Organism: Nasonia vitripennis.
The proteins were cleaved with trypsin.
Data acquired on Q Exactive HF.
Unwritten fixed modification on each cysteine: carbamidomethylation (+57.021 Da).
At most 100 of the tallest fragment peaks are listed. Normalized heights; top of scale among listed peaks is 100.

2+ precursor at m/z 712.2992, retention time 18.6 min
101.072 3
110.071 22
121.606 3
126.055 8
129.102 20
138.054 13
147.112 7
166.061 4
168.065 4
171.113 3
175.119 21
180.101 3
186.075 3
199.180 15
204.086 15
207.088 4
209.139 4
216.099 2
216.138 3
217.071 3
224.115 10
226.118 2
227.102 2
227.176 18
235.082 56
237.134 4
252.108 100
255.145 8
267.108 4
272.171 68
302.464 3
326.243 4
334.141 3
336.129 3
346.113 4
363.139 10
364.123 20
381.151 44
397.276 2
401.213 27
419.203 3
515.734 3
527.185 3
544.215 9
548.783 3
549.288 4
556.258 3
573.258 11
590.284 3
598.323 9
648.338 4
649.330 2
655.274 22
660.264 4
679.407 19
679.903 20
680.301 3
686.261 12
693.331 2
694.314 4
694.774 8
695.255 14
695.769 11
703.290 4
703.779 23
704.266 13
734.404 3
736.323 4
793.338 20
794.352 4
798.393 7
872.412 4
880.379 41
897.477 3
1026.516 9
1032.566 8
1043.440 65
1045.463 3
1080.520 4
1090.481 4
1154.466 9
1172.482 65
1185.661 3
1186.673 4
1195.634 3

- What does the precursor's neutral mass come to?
  1422.584 Da, where the mass equals 2 times (m/z − 1.00728).

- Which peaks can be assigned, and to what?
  [(175.119, "y1 +R"), (272.171, "y2 +P"), (401.213, "y3 +E"), (573.258, "y5 +GD"), (736.323, "y6 +Y"), (793.338, "y7 +G"), (880.379, "y8 +S"), (1043.440, "y9 +Y"), (1172.482, "y10 +E"), (655.274, "y11++ +H"), (252.108, "b2 +NH"), (381.151, "b3 +E"), (544.215, "b4 +Y"), (255.145, "y2-NH3"), (1154.466, "y10-H2O"), (235.082, "b2-NH3"), (363.139, "b3-H2O"), (364.123, "b3-NH3"), (527.185, "b4-NH3"), (224.115, "a2"), (703.290, "precursor-H2O++"), (703.779, "precursor-NH3++"), (227.102, "EP internal"), (267.108, "HE internal"), (110.071, "imm. H")]

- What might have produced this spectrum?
  NHEYSGYGDEPR (confident)